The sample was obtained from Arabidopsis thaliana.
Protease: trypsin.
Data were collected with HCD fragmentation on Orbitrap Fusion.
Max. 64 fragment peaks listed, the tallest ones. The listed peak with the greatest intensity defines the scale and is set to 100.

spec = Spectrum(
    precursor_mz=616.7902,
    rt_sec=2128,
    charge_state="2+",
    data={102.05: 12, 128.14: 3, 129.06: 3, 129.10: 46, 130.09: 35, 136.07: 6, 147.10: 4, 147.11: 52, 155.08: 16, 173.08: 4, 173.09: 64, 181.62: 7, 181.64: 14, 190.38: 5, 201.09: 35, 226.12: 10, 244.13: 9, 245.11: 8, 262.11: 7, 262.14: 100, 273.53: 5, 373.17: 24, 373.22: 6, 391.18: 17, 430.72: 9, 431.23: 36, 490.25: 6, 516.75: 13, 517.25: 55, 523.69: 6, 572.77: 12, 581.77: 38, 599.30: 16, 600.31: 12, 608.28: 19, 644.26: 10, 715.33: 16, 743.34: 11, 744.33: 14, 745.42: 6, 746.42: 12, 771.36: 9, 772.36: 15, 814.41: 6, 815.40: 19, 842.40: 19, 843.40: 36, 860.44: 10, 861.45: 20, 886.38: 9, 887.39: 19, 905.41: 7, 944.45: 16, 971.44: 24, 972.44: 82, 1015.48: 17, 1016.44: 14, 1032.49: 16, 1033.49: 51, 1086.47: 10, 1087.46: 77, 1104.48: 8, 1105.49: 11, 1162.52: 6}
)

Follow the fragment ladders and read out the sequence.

Converting the precursor at m/z 616.7902 (2+) to neutral mass gives 1231.566 Da.

y-ion series, C-terminus onward, starting at 19.018 (water plus a proton):
y1 147.11: +128.09 = K
y2 262.14: +115.03 = D
y3 391.18: +129.04 = E
y4 490.25: +99.07 = V
y6 745.42: +255.17 = perhaps R + V (order unknown)
y7 860.44: +115.02 = D
y9 1032.49: +172.05 = perhaps D + G (order unknown)
Last y ion to whole peptide (MH+): 200.08 = perhaps A + E (order unknown)

b series, reading in from the N-terminus, initial value a proton (1.007):
b2 201.09: +200.08 = perhaps A + E (order unknown)
b(n) 644.26: +443.17 = an unresolved gap
b(n) 743.34: +99.08 = V
b(n) 842.40: +99.06 = V
b(n) 971.44: +129.04 = E
b(n) 1086.47: +115.03 = D
From the end of the b ladder to the whole peptide (MH+, less water): 128.09 = K

Given the precursor mass, the b ion at 644.26 and the y ion at 745.42 break bonds that are 156.10 apart: R

These steps get as far as [200.08 Da][172.05 Da]DRVVEDK, leaving the gaps open.

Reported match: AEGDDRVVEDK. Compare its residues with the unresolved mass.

200.08 Da is AE, whose residues add up to 200.080.
172.05 Da is GD, whose residues add up to 172.048.
Peptide mass: 1231.568 Da (calculated).

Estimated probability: 99%
Fragment matches: 147.11 -> y1, 262.14 -> y2, 391.18 -> y3, 490.25 -> y4, 745.42 -> y6, 373.22 -> y6++, 860.44 -> y7, 430.72 -> y7++, 1032.49 -> y9, 516.75 -> y9++, 201.09 -> b2, 644.26 -> b6, 743.34 -> b7, 842.40 -> b8, 971.44 -> b9, 1086.47 -> b10, 129.10 -> y1-H2O, 130.09 -> y1-NH3, 244.13 -> y2-H2O, 245.11 -> y2-NH3, 373.17 -> y3-H2O, 1015.48 -> y9-NH3, 572.77 -> y10-NH3++, 173.09 -> a2, 715.33 -> a7, 814.41 -> a8, 608.28 -> prec-NH3++, 102.05 -> imm E